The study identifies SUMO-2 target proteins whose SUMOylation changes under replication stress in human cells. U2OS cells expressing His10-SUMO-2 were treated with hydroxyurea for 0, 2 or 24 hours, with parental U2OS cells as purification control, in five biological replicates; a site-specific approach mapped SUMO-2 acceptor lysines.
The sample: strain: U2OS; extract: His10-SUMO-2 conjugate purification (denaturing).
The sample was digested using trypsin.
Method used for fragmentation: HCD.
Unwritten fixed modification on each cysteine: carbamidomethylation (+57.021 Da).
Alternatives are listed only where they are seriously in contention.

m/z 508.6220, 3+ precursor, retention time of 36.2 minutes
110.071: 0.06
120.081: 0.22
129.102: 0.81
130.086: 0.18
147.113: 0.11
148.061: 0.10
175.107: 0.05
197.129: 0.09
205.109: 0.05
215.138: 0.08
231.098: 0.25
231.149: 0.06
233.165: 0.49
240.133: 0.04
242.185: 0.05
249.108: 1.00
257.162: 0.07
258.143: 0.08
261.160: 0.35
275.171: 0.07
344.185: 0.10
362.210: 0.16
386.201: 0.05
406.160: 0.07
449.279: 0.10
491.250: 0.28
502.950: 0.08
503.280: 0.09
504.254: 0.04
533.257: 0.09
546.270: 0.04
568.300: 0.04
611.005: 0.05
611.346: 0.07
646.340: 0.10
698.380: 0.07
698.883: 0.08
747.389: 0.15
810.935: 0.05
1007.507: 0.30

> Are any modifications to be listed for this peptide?
No, none to report.

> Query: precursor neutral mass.
It is 1522.844 Da, since (m/z − 1.00728) × 3 gives that value.

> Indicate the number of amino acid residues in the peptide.
Its length is 12 residues.

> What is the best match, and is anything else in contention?
KFLKPYTLEEQK
P(correct): 0.99
Could also be: nothing close

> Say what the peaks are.
147.113 [y1]; 275.171 [y2]; 533.257 [y4]; 646.340 [y5]; 747.389 [y6]; 1007.507 [y8]; 504.254 [y8^2]; 568.300 [y9^2]; 698.380 [y11^2]; 129.102 [y1-H2O]; 130.086 [y1-NH3]; 257.162 [y2-H2O]; 258.143 [y2-NH3]; 386.201 [y3-H2O]; 502.950 [p-NH3^3]; 120.081 [imm(F)]; 503.280 [p-NH3^3 M+1]; 698.883 [y11^2 M+1]